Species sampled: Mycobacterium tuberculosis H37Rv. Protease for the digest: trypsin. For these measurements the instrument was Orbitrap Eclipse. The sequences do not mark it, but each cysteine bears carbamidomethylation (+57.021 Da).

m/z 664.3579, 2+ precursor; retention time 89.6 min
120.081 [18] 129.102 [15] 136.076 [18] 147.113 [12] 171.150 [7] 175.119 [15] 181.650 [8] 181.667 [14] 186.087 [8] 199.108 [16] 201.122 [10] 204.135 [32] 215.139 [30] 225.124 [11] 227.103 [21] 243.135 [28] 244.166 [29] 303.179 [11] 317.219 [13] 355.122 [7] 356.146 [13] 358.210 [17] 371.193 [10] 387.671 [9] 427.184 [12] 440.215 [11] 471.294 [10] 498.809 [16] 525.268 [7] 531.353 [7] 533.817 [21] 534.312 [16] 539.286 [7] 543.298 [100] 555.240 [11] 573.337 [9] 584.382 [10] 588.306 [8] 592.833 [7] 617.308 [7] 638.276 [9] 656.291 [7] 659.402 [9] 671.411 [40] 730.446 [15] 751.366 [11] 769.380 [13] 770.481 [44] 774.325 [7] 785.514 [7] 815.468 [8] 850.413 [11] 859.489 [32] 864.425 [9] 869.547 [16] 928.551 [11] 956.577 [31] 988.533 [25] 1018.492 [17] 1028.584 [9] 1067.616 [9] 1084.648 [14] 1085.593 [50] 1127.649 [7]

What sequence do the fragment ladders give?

The 2+ precursor at m/z 664.3579 corresponds to a neutral mass of 1326.701 Da.

y ladder, read from the C-terminal end, beginning with water plus a proton (19.018):
y1 147.113: +128.095 = K
y2 204.135: +57.022 = G
y3 317.219: +113.084 = L/I
y5 531.353: +214.134 = perhaps L/I + T (order unknown)
y6 659.402: +128.049 = Q
y7 730.446: +71.044 = A
y8 859.489: +129.043 = E
y9 988.533: +129.044 = E
y10 1085.593: +97.060 = P
Beyond the last y ion, up to the whole peptide (MH+): 242.12 = perhaps E + L/I, or N + Q (order unknown)

Together the steps give [242.12 Da]PEEAQ[214.134 Da]LGK, with each open stretch written as its mass. I and L are not distinguished.

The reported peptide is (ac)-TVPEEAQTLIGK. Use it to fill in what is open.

The gap of 242.12 is (ac)-TV, calculated 242.127.
The gap of 214.134 is TL, calculated 214.132.
Peptide mass: 1326.703 Da (calculated).

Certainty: 0.99
Fragment annotation: 543.30 = y10++, 1085.59 = y10, 859.49 = y8, 204.14 = y2, 215.14 = a2, 243.14 = b2, 988.53 = y9, 730.45 = y7, 129.10 = y1-H2O, 356.15 = internal-PEE, 317.22 = y3, 147.11 = y1, 427.18 = internal-PEEA, 555.24 = internal-PEEAQ, 225.12 = b2-H2O, 659.40 = y6, 531.35 = y5, 656.29 = internal-PEEAQT, 592.83 = y11++
Another precursor seems to contribute: LEQSVVSLLNPK, 2+, precursor 663.89. Ions: 244.17 = y2, 358.21 = y3, 371.19 = b3, 471.29 = y4, 584.38 = y5, 671.41 = y6, 770.48 = y7, 869.55 = y8, 956.58 = y9